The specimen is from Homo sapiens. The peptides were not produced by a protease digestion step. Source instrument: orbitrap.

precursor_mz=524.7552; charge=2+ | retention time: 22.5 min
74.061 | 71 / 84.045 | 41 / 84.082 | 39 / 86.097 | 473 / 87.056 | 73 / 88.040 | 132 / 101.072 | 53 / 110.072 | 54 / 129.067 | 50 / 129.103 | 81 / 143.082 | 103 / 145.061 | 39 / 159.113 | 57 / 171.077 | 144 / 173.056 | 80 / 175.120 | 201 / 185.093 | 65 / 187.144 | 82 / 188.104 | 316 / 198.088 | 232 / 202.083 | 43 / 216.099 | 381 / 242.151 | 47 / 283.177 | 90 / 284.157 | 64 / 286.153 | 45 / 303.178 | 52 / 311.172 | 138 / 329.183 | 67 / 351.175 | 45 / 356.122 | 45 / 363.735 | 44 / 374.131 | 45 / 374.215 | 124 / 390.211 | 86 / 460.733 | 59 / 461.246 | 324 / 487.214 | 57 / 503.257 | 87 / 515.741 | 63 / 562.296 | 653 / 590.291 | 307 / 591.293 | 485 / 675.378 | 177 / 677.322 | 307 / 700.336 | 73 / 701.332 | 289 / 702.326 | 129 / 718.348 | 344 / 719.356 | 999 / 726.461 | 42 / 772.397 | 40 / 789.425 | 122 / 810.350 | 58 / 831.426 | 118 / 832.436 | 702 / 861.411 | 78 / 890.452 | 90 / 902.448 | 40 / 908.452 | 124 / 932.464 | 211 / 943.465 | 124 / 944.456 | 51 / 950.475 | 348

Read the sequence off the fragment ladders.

The neutral mass calculated from the precursor m/z 524.7552 and charge 2+ is 1047.496 Da.

y series, read from the C-terminus, beginning at water plus a proton (19.018):
y1 175.120: +156.102 = R
y2 303.178: +128.058 = Q
y3 390.211: +87.033 = S
y4 461.246: +71.035 = A
y5 562.296: +101.050 = T
y6 675.378: +113.082 = L/I
y7 789.425: +114.047 = N
Last y ion to whole peptide (MH+): 259.08 = a gap, not read here

b series, read from the N-terminus, beginning at a proton (1.007):
b2 173.056: +172.049 = tentatively D + G, order unknown
b4 374.131: +201.075 = tentatively N + S, order unknown
b5 487.214: +113.083 = L/I

Across the two ladders, b 173.056 to the complement of y 789.425: 87.03 = S

From these steps alone: [gap 172.049]SNLTASQR. Each L may be isoleucine.

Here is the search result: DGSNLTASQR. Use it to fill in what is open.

172.049 Da is DG, whose residues add up to 172.048.
The whole peptide comes to 1047.495 Da, against 1047.496 measured.

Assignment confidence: 99%
Peak identities:
- 74.06: T immonium
- 84.05: Q-NH3 immonium
- 86.10: L/I immonium
- 87.06: N immonium
- 88.04: a1
- 101.07: Q immonium
- 145.06: a2
- 173.06: b2
- 175.12: y1
- 286.15: y2-NH3
- 303.18: y2
- 311.17: NLT-H2O internal
- 329.18: NLT internal
- 356.12: b4-H2O
- 374.13: b4
- 390.21: y3
- 461.25: y4
- 487.21: b5
- 562.30: y5
- 675.38: y6
- 772.40: y7-NH3
- 789.43: y7